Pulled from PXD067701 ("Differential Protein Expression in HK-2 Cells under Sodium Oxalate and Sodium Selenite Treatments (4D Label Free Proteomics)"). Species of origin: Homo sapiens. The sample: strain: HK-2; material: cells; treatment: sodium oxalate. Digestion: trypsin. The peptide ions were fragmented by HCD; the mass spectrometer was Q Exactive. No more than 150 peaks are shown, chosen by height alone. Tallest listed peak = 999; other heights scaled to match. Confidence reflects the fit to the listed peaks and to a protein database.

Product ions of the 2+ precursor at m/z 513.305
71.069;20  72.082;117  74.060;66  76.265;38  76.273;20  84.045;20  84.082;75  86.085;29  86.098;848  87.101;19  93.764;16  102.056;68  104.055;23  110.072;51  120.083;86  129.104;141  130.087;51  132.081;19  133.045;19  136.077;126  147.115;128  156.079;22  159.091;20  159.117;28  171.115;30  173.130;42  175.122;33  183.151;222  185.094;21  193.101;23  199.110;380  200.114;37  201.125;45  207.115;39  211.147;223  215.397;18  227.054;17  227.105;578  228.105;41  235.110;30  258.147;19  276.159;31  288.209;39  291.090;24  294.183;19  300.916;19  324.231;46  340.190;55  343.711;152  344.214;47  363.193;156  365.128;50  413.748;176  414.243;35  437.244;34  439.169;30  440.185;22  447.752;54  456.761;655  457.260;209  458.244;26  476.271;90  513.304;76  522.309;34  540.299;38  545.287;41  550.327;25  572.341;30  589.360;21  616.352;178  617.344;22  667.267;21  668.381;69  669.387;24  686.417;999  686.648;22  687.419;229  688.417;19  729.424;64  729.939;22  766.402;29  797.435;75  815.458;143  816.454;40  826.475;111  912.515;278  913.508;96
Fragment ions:
147.115 → y1 +K
476.271 → y4 +ESI
589.360 → y5 +I
686.417 → y6 +P
343.711 → y6^2
815.458 → y7 +E
912.515 → y8 +P
456.761 → y8^2
211.147 → b2 +IP
340.190 → b3 +E
437.244 → b4 +P
550.327 → b5 +I
766.402 → b7 +ES
129.104 → y1-H2O
130.087 → y1-NH3
572.341 → y5-NH3
797.435 → y7-H2O
447.752 → y8-H2O^2
183.151 → a2
513.304 → precursor^2
173.130 → internal SI-CO
199.110 → internal PE-CO
201.125 → internal SI
227.105 → internal PE
84.045 → imm(E-H2O)
84.082 → imm(K-NH3)
86.098 → imm(L/I)
102.056 → imm(E)
87.101 → imm(L/I) iso1
200.114 → internal PE-CO iso1
344.214 → y6^2 iso1
457.260 → y8^2 iso1
687.419 → y6 iso1
688.417 → y6 iso2
Candidates:
1. IPEPIESIK 0.50
2. IPEIPESIK 0.25
Precursor neutral mass: 1024.595 Da